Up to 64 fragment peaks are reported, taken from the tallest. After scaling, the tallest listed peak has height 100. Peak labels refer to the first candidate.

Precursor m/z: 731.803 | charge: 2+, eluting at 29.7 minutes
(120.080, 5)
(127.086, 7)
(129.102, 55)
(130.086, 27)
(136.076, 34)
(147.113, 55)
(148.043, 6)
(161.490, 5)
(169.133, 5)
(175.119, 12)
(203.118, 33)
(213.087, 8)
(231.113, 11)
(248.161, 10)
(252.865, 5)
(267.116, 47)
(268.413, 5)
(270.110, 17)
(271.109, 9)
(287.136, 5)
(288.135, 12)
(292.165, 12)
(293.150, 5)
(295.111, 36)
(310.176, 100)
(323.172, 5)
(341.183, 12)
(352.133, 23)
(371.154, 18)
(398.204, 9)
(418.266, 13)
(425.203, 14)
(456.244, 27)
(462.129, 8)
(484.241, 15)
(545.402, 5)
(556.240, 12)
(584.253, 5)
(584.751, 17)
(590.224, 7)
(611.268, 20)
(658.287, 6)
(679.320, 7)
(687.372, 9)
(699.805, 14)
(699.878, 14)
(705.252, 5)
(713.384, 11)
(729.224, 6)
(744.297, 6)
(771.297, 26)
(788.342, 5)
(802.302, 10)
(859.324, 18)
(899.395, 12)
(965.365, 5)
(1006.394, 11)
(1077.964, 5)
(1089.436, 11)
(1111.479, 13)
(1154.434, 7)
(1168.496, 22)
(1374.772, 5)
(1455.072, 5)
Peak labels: 147.11 [y1 +K]; 310.18 [y2 +Y]; 425.20 [y3 +D]; 611.27 [y5 +GE]; 771.30 [y6 +C[+57.0215]]; 899.40 [y7 +K]; 1111.48 [y9 +PD]; 556.24 [y9++]; 1168.50 [y10 +G]; 584.75 [y10++]; 658.29 [y11++ +F]; 295.11 [b2 +M[+15.9949]F]; 352.13 [b3 +G]; 129.10 [y1-H2O]; 130.09 [y1-NH3]; 292.17 [y2-H2O]; 293.15 [y2-NH3]; 231.11 [b2-CH4SO]; 288.14 [b3-CH4SO]; 788.34 [b7-CH4SO]; 1089.44 [b10-CH4SO]; 267.12 [a2]; 699.81 [p-CH4SO++]; 213.09 [internal PD]; 270.11 [internal GPD]; 341.18 [internal PDK]; 398.20 [internal GPDK]; 462.13 [internal C[+57.0215]GED]; 120.08 [imm. F]; 136.08 [imm. Y]
Plausible peptides:
1) M[+15.9949]FGPDKC[+57.0215]GEDYK (confidence 99%)
Formula: C62H91N15O22S2; Calculated mass: 1461.5905 Da; Bonds covered: 9 of 11; Residues the ladder does not order: P4-D5, G8-E9

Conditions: Sample from Homo sapiens. The method of fragmentation was HCD.